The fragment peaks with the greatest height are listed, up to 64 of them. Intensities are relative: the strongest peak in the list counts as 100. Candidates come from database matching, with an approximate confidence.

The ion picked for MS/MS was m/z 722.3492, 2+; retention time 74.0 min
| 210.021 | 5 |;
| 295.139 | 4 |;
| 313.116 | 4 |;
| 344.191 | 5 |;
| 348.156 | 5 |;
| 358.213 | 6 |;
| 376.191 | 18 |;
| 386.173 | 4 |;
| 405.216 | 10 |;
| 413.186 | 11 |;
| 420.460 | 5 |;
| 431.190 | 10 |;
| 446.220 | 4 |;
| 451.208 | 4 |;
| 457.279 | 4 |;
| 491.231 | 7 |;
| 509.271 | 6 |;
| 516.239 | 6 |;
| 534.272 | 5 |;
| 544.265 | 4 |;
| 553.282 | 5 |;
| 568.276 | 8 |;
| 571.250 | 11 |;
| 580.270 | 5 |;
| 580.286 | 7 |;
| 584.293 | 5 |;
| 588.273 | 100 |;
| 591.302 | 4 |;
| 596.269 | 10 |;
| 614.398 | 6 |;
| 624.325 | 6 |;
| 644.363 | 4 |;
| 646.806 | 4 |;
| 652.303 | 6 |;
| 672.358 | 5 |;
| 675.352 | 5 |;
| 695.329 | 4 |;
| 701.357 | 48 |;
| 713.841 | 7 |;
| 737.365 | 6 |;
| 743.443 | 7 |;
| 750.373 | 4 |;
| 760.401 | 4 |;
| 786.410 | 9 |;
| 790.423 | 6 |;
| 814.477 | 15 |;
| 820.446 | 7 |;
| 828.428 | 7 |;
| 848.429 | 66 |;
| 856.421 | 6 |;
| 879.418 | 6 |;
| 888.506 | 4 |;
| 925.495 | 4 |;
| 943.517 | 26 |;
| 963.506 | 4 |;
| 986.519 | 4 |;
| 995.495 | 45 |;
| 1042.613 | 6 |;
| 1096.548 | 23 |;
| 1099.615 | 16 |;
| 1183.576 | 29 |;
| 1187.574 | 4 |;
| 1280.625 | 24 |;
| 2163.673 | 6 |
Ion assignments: 376.191 (y3), 588.273 (y5), 701.357 (y6), 848.429 (y7), 995.495 (y8), 1096.548 (y9), 1183.576 (y10), 1280.625 (y11), 348.156 (b3), 596.269 (b5), 856.421 (b7), 571.250 (y5-NH3), 431.190 (b4-H2O), 568.276 (a5), 828.428 (a7), 713.841 (precursor-NH3 2+), 358.213 (internal-FLP)
Possible sequences:
#1 YPSTFFLPDNSR, probability 99%
Modifications: none
Molecular formula: C67H94N16O20
Calculated monoisotopic mass: 1442.6830 Da
Precursor mass error: +0.6 ppm
Backbone bonds with an ion: 8 of 11
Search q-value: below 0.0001
Order taken from the database: P8-D9, N10-R12

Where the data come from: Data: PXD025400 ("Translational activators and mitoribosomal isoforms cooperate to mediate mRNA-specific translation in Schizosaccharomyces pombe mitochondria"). Sample species: Schizosaccharomyces pombe 927. The proteins underwent trypsin digestion. Mass spectrometer: timsTOF Pro.